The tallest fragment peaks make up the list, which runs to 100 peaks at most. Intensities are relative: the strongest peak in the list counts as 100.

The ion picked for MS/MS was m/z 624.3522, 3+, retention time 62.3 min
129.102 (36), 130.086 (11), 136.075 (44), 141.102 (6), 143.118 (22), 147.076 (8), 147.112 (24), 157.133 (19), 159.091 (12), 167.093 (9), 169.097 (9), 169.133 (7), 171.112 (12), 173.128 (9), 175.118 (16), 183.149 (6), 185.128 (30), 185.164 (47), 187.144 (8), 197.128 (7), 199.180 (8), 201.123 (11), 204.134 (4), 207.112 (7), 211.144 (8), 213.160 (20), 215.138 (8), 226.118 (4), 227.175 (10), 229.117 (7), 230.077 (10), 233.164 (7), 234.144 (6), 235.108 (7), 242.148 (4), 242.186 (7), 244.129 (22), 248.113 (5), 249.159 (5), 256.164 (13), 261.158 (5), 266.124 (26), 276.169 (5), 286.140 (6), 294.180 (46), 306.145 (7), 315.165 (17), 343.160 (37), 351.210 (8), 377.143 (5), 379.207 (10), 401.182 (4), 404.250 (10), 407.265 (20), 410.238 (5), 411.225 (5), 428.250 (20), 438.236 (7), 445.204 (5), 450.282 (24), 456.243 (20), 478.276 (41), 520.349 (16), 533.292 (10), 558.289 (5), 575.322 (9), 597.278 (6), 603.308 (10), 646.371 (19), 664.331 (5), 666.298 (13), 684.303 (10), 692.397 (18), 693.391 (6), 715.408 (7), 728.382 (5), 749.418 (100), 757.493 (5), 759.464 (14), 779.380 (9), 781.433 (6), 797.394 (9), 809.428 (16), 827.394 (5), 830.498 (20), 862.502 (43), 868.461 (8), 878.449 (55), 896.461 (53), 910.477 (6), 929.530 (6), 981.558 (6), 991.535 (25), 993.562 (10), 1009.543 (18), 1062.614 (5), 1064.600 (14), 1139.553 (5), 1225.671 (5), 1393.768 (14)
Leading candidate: VLAGHPAYSILGGDILFK
Certainty: 99%
Runners-up: nothing close
Calculated mass: 1870.0353 Da; From protein: Iron-sulfur cluster formation ABC transporter ATP-binding subunit (sufC, A0A6B9XU34); Location: 52-69; Taxon: Phaeodactylum tricornutum; Observed mass: 1870.035 Da; Stretches of unproven order: V1-L2, A3-H5, P6-A7, G13-D14
Assigned peaks:
* 129.102 = y1-H2O+
* 130.086 = y1-NH3+
* 136.075 = imm. Y
* 141.102 = int(PA-CO)
* 143.118 = int(LG-CO)
* 147.112 = y1+
* 157.133 = int(LA-CO)
* 169.097 = int(PA)
* 171.112 = int(LG)
* 173.128 = int(SI-CO)
* 185.128 = int(LA)
* 185.164 = a2+
* 199.180 = int(IL-CO)
* 201.123 = int(SI)
* 204.134 = y3++
* 207.112 = int(AY-CO)
* 213.160 = b2+
* 227.175 = int(IL)
* 229.117 = int(DI)
* 230.077 = int(GGD)
* 233.164 = int(LF-CO)
* 235.108 = int(AY)
* 242.148 = int(LAG)
* 261.158 = int(LF)
* 266.124 = int(AGH)
* 276.169 = y2-H2O+
* 286.140 = int(GDI)
* 294.180 = y2+
* 343.160 = int(LGGD)
* 379.207 = int(LAGH)
* 407.265 = y3+
* 450.282 = a5+
* 478.276 = b5+
* 520.349 = y4+
* 646.371 = b7+
* 692.397 = y6+
* 749.418 = y7+
* 781.433 = a8+
* 809.428 = b8+
* 862.502 = y8+
* 868.461 = a9+
* 878.449 = b9-H2O+
* 896.461 = b9+
* 991.535 = b10-H2O+
* 1009.543 = b10+
* 1062.614 = y10+
* 1225.671 = y11+
* 1393.768 = y13+

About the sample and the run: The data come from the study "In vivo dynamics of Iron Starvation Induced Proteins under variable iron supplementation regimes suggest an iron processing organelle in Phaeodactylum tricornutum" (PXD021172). Sample origin: Phaeodactylum tricornutum. Conditions of this sample: material: cells. Proteolysis: trypsin. Spectra were acquired on Q Exactive Plus.